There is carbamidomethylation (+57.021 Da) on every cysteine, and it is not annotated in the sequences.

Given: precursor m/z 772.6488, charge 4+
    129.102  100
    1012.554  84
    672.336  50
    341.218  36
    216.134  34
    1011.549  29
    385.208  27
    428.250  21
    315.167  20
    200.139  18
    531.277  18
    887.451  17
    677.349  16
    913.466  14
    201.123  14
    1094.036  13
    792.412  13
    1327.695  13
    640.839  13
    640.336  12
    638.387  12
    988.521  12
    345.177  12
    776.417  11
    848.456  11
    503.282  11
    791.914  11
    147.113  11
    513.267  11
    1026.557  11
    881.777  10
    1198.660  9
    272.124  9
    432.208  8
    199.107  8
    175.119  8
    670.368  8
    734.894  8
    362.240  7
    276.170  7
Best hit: AKDLPTFKDNDFLNEGQKLHVGEESKK (high, 99%)
Elemental formula: C136H215N37O45 | Precursor mass error: -0.4 ppm | Explained intensity: 43% | Source protein: Phosphatidylinositol 5-phosphate 4-kinase type-2 beta (PIP4K2B, P78356) | Precursor neutral mass: 3086.566 Da | Stretches of unproven order: A1-K2, P5-K8, D9-F12, G16-K18, G22-E24, S25-K26
Fragment ions:
129.102,y1-H2O
147.113,y1
200.139,b2
315.167,b3
345.177,internal ESK
362.240,y3
428.250,b4
670.368,y12²⁺
677.349,y6
734.894,y13²⁺
776.417,y7
791.914,y14²⁺
792.412,y14²⁺+i
848.456,y15²⁺
887.451,y23³⁺
913.466,y8
1026.557,y9
1094.036,y19²⁺

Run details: Taxonomy: Homo sapiens. Recorded for this sample: clinical group: histologically normal; time: fetal; material: ovary; extract: basic reversed-phase peptide fractionation; method: basic reversed-phase fractionation, LTQ Orbitrap Elite; fraction: 10. Proteins were proteolysed with trypsin. The fragmentation method was HCD.